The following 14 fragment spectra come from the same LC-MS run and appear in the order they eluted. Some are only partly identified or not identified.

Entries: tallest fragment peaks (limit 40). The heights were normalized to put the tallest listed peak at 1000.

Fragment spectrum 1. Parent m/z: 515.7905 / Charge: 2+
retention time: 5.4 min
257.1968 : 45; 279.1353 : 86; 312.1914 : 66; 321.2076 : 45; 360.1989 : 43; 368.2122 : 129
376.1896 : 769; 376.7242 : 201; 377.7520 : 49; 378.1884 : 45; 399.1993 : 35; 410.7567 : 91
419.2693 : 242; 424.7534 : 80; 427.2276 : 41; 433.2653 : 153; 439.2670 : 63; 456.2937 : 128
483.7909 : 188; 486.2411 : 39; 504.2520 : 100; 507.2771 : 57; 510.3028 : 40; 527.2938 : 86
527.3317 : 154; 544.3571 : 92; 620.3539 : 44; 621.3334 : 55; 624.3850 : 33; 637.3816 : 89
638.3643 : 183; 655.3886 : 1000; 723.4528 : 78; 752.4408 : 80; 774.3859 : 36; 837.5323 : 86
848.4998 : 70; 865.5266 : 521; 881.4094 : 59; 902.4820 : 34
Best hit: KKAQAQPIM[Oxidation] (confident, 99%)
Calculated monoisotopic mass: 1029.5641 Da; Taxon: Mus musculus; Residues the ladder does not order: A3-Q4
Marked peaks:
* 279.1353 = y(2)
* 376.1896 = y(3)
* 504.2520 = y(4)
* 774.3859 = y(7)
* 902.4820 = y(8)
* 257.1968 = b(2)
* 456.2937 = b(4)
* 527.3317 = b(5)
* 655.3886 = b(6)
* 752.4408 = b(7)
* 376.7242 = b(7)++
* 865.5266 = b(8)
* 433.2653 = b(8)++
* 312.1914 = y(3)-CH4SO
* 486.2411 = y(4)-H2O
* 439.2670 = b(4)-NH3
* 510.3028 = b(5)-NH3
* 637.3816 = b(6)-H2O
* 638.3643 = b(6)-NH3
* 368.2122 = b(7)-NH3++
* 848.4998 = b(8)-NH3
* 424.7534 = b(8)-NH3++
* 837.5323 = a(8)
* 483.7909 = precursor-CH4SO++
* 507.2771 = precursor-NH3++
* 399.1993 = internal AQAQ

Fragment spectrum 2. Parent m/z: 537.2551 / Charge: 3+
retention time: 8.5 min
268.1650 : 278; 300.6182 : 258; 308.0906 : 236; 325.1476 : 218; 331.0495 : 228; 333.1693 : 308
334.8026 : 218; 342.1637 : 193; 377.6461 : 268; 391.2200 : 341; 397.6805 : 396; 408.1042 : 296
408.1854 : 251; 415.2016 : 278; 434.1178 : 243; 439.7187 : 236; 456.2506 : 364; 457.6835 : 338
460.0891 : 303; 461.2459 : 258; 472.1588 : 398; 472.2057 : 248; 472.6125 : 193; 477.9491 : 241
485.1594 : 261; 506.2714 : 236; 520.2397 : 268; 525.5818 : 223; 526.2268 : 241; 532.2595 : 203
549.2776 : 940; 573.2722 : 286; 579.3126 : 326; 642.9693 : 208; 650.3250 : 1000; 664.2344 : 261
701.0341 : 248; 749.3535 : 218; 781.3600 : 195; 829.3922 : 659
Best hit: SNRGASQAGMTGYGRP (probable, 90%)
Calculated monoisotopic mass: 1608.7427 Da; Taxon: Mus musculus; Residues the ladder does not order: S1-G4, A5-S6, Q7-G9, G12-P16
Marked peaks:
* 549.2776 = y(5)
* 650.3250 = y(6)
* 781.3600 = y(7)
* 415.2016 = b(4)
* 573.2722 = b(6)
* 829.3922 = b(9)
* 342.1637 = b(7)-H2O++
* 472.2057 = b(10)-NH3++

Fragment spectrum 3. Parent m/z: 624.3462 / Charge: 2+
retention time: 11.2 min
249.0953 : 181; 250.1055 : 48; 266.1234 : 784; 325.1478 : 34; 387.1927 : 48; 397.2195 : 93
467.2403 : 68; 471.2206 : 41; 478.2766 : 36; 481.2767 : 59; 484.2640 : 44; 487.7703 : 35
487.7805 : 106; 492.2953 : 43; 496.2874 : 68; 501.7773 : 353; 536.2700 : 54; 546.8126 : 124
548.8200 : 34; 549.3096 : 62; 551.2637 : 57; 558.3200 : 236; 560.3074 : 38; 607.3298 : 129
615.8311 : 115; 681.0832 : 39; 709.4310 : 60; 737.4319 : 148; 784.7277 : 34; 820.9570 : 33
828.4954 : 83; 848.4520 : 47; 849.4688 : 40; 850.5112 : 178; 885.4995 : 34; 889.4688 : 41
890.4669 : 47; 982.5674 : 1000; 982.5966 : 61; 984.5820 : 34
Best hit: HQPGGGKVQIIN (confident, 99%)
Calculated monoisotopic mass: 1246.6782 Da; Taxon: Mus musculus; Residues the ladder does not order: H1-Q2, P3-G4, G5-Q9
Marked peaks:
* 828.4954 = y(8)
* 982.5674 = y(10)
* 266.1234 = b(2)
* 889.4688 = b(9)
* 501.7773 = b(10)++
* 558.3200 = b(11)++
* 249.0953 = b(2)-NH3
* 549.3096 = b(11)-H2O++
* 615.8311 = precursor-NH3++
* 397.2195 = internal PGGGK
* 496.2874 = internal PGGGKV

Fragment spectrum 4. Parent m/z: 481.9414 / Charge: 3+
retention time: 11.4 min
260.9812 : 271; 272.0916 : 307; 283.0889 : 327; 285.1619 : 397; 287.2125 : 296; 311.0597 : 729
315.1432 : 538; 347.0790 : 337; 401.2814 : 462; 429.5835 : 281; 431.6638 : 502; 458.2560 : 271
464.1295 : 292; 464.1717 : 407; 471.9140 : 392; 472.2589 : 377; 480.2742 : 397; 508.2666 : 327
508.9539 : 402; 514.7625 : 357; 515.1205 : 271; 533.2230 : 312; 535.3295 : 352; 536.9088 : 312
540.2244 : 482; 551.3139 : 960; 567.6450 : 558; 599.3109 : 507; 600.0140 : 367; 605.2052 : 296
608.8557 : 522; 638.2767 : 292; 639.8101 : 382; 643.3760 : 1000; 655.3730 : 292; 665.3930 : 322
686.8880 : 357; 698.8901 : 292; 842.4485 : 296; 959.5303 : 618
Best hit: ASALAAWGGKAANKK (probable, 90%)
Calculated monoisotopic mass: 1442.7994 Da; Taxon: Mus musculus; Residues the ladder does not order: A3-L4, W7-K15
Marked peaks:
* 959.5303 = y(9)
* 480.2742 = y(9)++
* 551.3139 = y(11)++
* 643.3760 = y(13)++
* 686.8880 = y(14)++
* 315.1432 = internal AWG

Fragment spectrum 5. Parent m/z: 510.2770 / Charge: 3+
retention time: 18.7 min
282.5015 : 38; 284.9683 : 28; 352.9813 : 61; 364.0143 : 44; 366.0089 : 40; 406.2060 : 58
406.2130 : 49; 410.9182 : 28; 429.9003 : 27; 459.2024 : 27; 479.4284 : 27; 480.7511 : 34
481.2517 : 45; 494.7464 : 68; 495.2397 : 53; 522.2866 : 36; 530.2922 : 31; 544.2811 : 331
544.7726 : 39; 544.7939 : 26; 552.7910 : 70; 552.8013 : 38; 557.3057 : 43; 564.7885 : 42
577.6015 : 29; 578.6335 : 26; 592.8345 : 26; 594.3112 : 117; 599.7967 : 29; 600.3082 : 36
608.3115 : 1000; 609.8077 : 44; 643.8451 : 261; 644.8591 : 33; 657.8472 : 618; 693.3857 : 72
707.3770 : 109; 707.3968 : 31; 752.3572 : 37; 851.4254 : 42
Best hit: SNAWHRVHVQVVP (confident, 99%)
Calculated monoisotopic mass: 1527.8059 Da; Taxon: Mus musculus; Residues the ladder does not order: S1-W4, H5-R6
Marked peaks:
* 459.2024 = b(4)
* 752.3572 = b(6)
* 851.4254 = b(7)
* 494.7464 = b(8)++
* 544.2811 = b(9)++
* 608.3115 = b(10)++
* 657.8472 = b(11)++
* 707.3770 = b(12)++
* 599.7967 = b(10)-NH3++
* 530.2922 = internal HRVH

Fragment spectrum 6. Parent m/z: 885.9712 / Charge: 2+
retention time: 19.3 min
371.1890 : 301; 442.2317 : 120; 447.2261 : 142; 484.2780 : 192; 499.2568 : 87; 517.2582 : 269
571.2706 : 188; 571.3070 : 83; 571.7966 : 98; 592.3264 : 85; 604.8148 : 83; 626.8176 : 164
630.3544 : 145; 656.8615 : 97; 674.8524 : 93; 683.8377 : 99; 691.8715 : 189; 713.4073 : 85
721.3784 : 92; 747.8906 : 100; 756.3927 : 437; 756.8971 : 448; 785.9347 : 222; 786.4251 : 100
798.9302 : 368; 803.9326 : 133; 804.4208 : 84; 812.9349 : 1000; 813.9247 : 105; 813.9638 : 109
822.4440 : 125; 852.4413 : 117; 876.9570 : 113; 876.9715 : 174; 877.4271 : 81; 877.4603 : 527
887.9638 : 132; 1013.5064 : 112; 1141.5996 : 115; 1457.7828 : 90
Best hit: AELQESARQKLQELQ (confident, 99%)
Calculated monoisotopic mass: 1769.9272 Da; Taxon: Mus musculus; Residues the ladder does not order: A1-E2, S6-Q9
Marked peaks:
* 517.2582 = y(4)
* 630.3544 = y(5)
* 1457.7828 = y(12)
* 785.9347 = y(13)++
* 442.2317 = b(4)
* 571.2706 = b(5)
* 1013.5064 = b(9)
* 1141.5996 = b(10)
* 571.3070 = b(10)++
* 691.8715 = b(12)++
* 756.3927 = b(13)++
* 812.9349 = b(14)++
* 371.1890 = y(3)-H2O
* 499.2568 = y(4)-H2O
* 592.3264 = y(10)-NH3++
* 747.8906 = b(13)-NH3++
* 803.9326 = b(14)-H2O++
* 804.4208 = b(14)-NH3++
* 876.9715 = precursor-H2O++
* 877.4603 = precursor-NH3++
* 484.2780 = internal LQEL
* 756.8971 = b(13)++ 13C

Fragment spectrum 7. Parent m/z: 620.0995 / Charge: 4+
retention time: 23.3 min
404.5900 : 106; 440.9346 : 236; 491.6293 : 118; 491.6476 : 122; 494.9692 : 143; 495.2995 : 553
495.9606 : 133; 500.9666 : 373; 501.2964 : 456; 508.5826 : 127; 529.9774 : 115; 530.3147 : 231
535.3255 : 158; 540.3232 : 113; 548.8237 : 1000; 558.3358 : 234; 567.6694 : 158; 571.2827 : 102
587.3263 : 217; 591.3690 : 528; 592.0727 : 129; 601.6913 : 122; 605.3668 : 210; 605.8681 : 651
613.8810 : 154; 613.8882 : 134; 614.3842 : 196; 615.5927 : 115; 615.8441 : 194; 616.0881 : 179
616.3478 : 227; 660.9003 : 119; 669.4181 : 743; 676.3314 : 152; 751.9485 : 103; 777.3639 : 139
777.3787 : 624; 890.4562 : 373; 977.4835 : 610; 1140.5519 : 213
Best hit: RLRKSPMINLKYSLTSREGDL (probable, 90%)
Calculated monoisotopic mass: 2476.3584 Da; Taxon: Mus musculus; Residues the ladder does not order: R1-N9, S16-L21
Marked peaks:
* 676.3314 = y(6)
* 777.3787 = y(7)
* 890.4562 = y(8)
* 977.4835 = y(9)
* 1140.5519 = y(10)
* 548.8237 = b(9)++
* 605.3668 = b(10)++
* 669.4181 = b(11)++
* 500.9666 = b(12)+++
* 529.9774 = b(13)+++
* 567.6694 = b(14)+++
* 571.2827 = y(5)-H2O
* 660.9003 = b(11)-NH3++
* 615.5927 = precursor-H2O++++
* 615.8441 = precursor-NH3++++
* 501.2964 = b(12)+++ 13C

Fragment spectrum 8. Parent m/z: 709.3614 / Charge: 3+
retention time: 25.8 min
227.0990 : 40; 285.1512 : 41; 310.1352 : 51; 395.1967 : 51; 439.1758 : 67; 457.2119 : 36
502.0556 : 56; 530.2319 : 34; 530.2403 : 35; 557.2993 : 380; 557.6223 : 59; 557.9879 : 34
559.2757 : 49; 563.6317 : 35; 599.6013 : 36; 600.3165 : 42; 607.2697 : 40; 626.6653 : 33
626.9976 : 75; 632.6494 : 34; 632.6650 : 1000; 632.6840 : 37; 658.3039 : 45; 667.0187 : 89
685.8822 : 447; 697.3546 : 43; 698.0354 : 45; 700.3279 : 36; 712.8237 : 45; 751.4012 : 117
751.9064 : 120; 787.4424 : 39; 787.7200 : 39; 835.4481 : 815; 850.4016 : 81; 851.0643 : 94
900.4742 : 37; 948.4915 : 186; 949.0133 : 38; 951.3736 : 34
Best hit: ETPEPAMPSGVYRPPGARLT (possible, 60%)
Marked peaks:
* 685.8822 = y(13)++
* 751.4012 = y(14)++
* 835.4481 = y(16)++
* 600.3165 = y(17)+++
* 948.4915 = y(18)++
* 632.6650 = y(18)+++
* 310.1352 = b(3)-H2O
* 439.1758 = b(4)-H2O
* 607.2697 = b(6)-H2O
* 751.9064 = y(14)++ 13C

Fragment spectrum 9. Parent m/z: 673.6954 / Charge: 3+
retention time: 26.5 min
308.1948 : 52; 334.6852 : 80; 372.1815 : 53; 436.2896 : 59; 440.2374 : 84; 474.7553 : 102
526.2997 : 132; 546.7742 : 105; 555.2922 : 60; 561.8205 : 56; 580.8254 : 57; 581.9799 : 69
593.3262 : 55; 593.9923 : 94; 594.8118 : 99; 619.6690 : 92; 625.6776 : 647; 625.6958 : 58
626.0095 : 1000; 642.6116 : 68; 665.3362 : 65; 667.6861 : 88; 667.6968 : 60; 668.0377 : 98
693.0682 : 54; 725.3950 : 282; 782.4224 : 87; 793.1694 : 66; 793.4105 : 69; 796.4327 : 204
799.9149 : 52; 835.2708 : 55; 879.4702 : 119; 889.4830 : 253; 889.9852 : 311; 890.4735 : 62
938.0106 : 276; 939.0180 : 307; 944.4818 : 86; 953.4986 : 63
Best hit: GSPPLKEWQSLAGPHSSKL (probable, 90%)
Calculated monoisotopic mass: 2018.0585 Da; Taxon: Mus musculus; Residues the ladder does not order: G1-S2, P4-L11, G13-H15, S16-K18
Marked peaks:
* 725.3950 = y(7)
* 796.4327 = y(8)
* 889.4830 = y(16)++
* 593.3262 = y(16)+++
* 938.0106 = y(17)++
* 625.6776 = y(17)+++
* 793.4105 = b(15)++
* 944.4818 = b(18)++
* 546.7742 = b(10)-H2O++
* 667.6861 = precursor-H2O+++
* 308.1948 = internal PPL
* 436.2896 = internal PPLK
* 782.4224 = internal PLKEWQ
* 626.0095 = y(17)+++ 13C
* 889.9852 = y(16)++ 13C

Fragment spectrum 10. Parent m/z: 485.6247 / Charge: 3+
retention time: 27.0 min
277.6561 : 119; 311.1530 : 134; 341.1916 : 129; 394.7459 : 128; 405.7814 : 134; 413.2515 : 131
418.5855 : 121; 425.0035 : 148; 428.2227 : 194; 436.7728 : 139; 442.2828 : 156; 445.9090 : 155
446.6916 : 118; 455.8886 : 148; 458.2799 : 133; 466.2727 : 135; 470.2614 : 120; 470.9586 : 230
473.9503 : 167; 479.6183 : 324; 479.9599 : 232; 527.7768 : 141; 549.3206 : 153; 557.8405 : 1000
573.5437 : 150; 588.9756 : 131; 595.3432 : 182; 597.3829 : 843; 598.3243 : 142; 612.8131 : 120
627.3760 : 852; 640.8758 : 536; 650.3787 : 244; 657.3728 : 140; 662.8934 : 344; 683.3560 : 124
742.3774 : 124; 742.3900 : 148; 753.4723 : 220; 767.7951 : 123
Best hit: [Acetyl]-AARSLGSGVGRLLR (probable, 90%)
Calculated monoisotopic mass: 1453.8477 Da; Taxon: Mus musculus; Residues the ladder does not order: A1-R3, L5-G6, S7-G8, V9-L13
Marked peaks:
* 557.8405 = y(11)++
* 341.1916 = b(3)
* 428.2227 = b(4)
* 598.3243 = b(6)
* 742.3900 = b(8)
* 640.8758 = b(13)++
* 597.3829 = y(5)-NH3
* 753.4723 = y(7)-NH3
* 549.3206 = y(11)-NH3++
* 627.3760 = y(12)-NH3++
* 662.8934 = y(13)-NH3++
* 479.6183 = precursor-H2O+++

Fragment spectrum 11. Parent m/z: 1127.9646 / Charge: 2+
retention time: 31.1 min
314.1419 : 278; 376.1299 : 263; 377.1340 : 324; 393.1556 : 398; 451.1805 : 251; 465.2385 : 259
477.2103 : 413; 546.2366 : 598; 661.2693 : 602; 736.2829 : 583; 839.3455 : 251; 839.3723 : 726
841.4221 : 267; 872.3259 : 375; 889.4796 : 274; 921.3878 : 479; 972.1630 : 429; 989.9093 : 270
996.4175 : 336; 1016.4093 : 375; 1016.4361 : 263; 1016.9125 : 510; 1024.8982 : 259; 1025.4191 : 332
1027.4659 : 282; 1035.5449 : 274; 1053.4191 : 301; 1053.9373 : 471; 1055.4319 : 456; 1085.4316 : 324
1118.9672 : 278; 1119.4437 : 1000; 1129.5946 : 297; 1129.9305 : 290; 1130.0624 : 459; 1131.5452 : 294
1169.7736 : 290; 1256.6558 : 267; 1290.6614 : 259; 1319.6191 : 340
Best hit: AGSGSGFNGGFGSSMDSKSSGWGM (possible, 60%)
Marked peaks:
* 393.1556 = y(3)
* 839.3723 = y(8)
* 1085.4316 = y(10)
* 996.4175 = b(12)
* 1024.8982 = b(22)++
* 1053.4191 = b(23)++
* 1055.4319 = y(22)-NH3++
* 546.2366 = b(7)-H2O
* 661.2693 = b(8)-NH3
* 921.3878 = b(11)-H2O
* 1016.4093 = b(22)-NH3++
* 1118.9672 = precursor-H2O++
* 1119.4437 = precursor-NH3++
* 1016.9125 = b(22)-NH3++ 13C

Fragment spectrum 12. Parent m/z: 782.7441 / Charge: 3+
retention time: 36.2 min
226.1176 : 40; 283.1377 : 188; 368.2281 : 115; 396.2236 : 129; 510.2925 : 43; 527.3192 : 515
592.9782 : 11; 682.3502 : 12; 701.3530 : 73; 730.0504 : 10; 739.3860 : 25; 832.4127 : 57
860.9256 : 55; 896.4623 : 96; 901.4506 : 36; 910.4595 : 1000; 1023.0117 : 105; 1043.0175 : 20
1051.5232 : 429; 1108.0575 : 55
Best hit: SPFNGVRDRAYVSVDGVPQGIL (probable, 90%)
Calculated monoisotopic mass: 2345.2128 Da; Residues the ladder does not order: S1-D15, P18-Q19
Marked peaks:
* 527.3192 = y(5)
* 832.4127 = b(15)++
* 860.9256 = b(16)++
* 910.4595 = b(17)++
* 1023.0117 = b(19)++
* 1051.5232 = b(20)++
* 1108.0575 = b(21)++
* 510.2925 = y(5)-NH3
* 901.4506 = b(17)-H2O++
* 1043.0175 = b(20)-NH3++
* 226.1176 = internal PQ
* 283.1377 = internal PQG
* 396.2236 = internal PQGI

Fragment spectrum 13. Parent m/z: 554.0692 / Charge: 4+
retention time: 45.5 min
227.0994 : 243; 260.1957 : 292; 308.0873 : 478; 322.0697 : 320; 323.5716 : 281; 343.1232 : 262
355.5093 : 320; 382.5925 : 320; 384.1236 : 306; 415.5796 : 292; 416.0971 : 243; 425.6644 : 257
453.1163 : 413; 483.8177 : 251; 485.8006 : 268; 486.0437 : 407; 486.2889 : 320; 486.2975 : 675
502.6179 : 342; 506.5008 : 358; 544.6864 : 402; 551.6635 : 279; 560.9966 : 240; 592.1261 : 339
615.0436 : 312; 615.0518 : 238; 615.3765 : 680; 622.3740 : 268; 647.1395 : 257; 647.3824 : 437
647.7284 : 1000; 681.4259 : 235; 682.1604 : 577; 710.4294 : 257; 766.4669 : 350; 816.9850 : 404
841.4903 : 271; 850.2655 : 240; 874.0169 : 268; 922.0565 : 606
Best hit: SDAPPLTLDGIKDRVLYVLK (probable, 90%)
Calculated monoisotopic mass: 2212.2467 Da; Taxon: Mus musculus; Residues the ladder does not order: S1-A3, P5-L6, L8-V18, L19-K20
Marked peaks:
* 260.1957 = y(2)
* 766.4669 = y(13)++
* 816.9850 = y(14)++
* 922.0565 = y(16)++
* 615.0436 = y(16)+++
* 647.3824 = y(17)+++
* 615.3765 = y(10)-NH3++

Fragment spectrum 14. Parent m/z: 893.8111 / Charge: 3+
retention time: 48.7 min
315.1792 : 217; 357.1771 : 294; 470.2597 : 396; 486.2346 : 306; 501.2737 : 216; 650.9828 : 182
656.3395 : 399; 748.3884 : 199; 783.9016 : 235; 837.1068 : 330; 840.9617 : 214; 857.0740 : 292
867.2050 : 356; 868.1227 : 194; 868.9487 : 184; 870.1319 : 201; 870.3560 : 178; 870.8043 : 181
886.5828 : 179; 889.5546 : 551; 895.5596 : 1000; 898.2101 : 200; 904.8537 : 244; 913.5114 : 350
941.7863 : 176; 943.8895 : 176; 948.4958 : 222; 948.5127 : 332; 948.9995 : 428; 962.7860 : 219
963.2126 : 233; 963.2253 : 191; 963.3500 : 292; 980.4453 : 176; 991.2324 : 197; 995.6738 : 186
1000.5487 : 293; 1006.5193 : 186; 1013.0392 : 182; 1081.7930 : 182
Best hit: AVADLWKPWLGEEAISTLKKGGFY (probable, 90%)
Calculated monoisotopic mass: 2678.4108 Da; Taxon: Mus musculus; Residues the ladder does not order: A3-D4, P8-E13, T17-Y24
Marked peaks:
* 913.5114 = y(8)
* 1000.5487 = y(9)
* 948.4958 = y(17)++
* 837.1068 = y(22)+++
* 870.1319 = y(23)+++
* 357.1771 = b(4)
* 470.2597 = b(5)
* 656.3395 = b(6)
* 748.3884 = b(13)++
* 783.9016 = b(14)++
* 486.2346 = internal ADLW
* 948.9995 = y(17)++ 13C

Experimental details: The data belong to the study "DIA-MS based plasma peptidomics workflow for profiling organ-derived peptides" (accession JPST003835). Species: Mus musculus. Conditions of this sample: material: kidney; extract: endogenous peptide extract. No digest: the peptides were measured without adding a protease. The measurements were made on timsTOF HT.